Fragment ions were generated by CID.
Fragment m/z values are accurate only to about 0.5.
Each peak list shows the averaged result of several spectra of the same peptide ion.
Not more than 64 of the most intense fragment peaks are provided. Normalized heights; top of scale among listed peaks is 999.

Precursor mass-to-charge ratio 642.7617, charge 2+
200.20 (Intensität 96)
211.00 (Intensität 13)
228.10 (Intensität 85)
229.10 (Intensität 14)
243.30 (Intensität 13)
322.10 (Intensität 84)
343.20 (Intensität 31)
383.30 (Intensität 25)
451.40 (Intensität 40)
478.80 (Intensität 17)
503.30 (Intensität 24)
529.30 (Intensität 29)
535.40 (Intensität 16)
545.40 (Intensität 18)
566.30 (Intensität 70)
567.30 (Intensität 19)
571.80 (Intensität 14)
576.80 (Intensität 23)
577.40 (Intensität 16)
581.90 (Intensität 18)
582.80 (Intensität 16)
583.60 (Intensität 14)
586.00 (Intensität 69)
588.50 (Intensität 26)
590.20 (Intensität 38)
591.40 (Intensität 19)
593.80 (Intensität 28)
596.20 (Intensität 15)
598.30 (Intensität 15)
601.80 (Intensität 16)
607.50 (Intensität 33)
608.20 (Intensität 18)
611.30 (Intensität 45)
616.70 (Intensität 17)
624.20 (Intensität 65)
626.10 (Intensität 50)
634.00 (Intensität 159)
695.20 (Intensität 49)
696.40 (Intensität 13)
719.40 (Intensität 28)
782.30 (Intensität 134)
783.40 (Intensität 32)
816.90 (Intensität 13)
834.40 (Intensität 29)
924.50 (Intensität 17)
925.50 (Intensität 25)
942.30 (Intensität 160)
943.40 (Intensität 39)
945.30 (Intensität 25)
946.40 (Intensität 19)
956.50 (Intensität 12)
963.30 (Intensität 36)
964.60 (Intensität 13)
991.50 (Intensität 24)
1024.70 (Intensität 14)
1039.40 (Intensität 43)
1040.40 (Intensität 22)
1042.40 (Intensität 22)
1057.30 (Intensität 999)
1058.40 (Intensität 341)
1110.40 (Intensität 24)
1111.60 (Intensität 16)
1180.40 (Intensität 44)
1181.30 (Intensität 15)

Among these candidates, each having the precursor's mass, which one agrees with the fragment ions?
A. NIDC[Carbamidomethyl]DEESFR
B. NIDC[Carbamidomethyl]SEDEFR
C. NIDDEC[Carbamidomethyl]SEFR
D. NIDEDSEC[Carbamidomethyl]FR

B

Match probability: 99%
Assigned peaks: 322.10: y2 | 451.40: y3 | 566.30: y4 | 695.20: y5 | 782.30: y6 | 942.30: y7 | 1057.30: y8 | 529.30: y8 2+ | 586.00: y9 2+ | 228.10: b2 | 343.20: b3 | 503.30: b4 | 590.20: b5 | 719.40: b6 | 834.40: b7 | 963.30: b8 | 1110.40: b9 | 1039.40: y8-H2O | 945.30: b8-H2O | 200.20: a2 | 634.00: p-H2O 2+ | 567.30: y4 iso1 | 783.40: y6 iso1 | 943.40: y7 iso1 | 1058.40: y8 iso1 | 1111.60: b9 iso1